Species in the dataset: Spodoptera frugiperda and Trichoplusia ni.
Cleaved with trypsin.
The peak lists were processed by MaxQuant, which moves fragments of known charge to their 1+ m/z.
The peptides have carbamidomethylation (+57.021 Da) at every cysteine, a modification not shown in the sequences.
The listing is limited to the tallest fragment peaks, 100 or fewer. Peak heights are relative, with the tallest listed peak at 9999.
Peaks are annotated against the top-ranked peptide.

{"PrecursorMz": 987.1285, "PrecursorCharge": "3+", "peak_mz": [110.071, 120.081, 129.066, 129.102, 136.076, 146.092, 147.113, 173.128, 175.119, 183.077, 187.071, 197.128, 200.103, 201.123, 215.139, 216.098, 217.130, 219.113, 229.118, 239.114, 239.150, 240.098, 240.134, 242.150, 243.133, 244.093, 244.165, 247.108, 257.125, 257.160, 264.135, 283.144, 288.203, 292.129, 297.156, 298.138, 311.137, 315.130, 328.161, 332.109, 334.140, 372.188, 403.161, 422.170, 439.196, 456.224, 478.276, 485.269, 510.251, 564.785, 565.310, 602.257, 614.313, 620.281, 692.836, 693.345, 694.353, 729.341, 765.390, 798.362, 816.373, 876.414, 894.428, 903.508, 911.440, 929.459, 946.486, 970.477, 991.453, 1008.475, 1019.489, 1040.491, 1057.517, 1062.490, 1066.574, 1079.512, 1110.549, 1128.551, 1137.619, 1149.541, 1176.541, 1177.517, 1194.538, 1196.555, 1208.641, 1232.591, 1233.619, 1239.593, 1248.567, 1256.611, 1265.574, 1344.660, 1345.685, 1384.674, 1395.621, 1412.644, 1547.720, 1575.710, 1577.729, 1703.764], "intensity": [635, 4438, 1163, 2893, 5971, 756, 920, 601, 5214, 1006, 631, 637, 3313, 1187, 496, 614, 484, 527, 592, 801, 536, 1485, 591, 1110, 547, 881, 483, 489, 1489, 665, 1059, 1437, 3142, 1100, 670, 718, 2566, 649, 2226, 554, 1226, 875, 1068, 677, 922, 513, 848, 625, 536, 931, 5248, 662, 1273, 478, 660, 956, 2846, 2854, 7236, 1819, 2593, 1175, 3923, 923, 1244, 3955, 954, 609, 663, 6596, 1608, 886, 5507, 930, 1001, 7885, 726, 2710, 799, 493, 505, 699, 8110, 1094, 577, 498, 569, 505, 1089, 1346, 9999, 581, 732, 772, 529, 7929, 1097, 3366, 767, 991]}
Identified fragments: y_1 (175.12), y_2 (288.20), y_3 (478.28), y_4 (565.31), y_5 (694.35), y_6 (765.39), y_7 (894.43), y_8 (1008.48), y_9 (1079.51), y_10 (1194.54), y_11 (1265.57), y_12 (1412.64), y_13 (1575.71), y_14 (1703.76), b_2 (257.16), b_3 (372.19), b_4 (485.27), b_5 (614.31), b_6 (729.34), b_7 (816.37), b_8 (929.46), b_9 (1057.52), b_10 (1128.55), b_10^2 (564.79), b_11 (1256.61), b_12 (1384.67), b_12^2 (692.84), b_13 (1547.72), y_7-H2O (876.41), y_8-NH3 (991.45), y_9-NH3 (1062.49), y_10-NH3 (1177.52), y_12-NH3 (1395.62), b_2-H2O (239.15), b_2-NH3 (240.13), b_2-H2O^2 (120.08), b_7-H2O (798.36), b_8-H2O (911.44), b_8-H2O^2 (456.22), b_9-NH3 (1040.49), b_10-H2O (1110.55), b_11-NH3 (1239.59), int. SL-CO (173.13), int. AD (187.07), int. QA (200.10), int. SL (201.12), int. LE-CO (215.14), int. QD-CO (216.10), int. FA (219.11), int. DL (229.12), int. LQ (242.15), int. LE (243.13), int. QD (244.09), int. QQ (257.13), int. QY-CO (264.14), int. YF-CO (283.14), int. QY (292.13), int. YF (311.14), int. ANE (315.13), int. QAQ (328.16), int. EDS (332.11), int. FAD (334.14), int. QYF (439.20), immonium Y (136.08)
Leading candidate: KQDLEDSLQAQQYFADANEAESW[+3.9949]IR
Estimated probability: 90%
Theoretical neutral mass: 2958.3632 Da
Precursor error: +0.2 ppm
Backbone bonds with an ion: 23 of 24
Order taken from the database: K1-Q2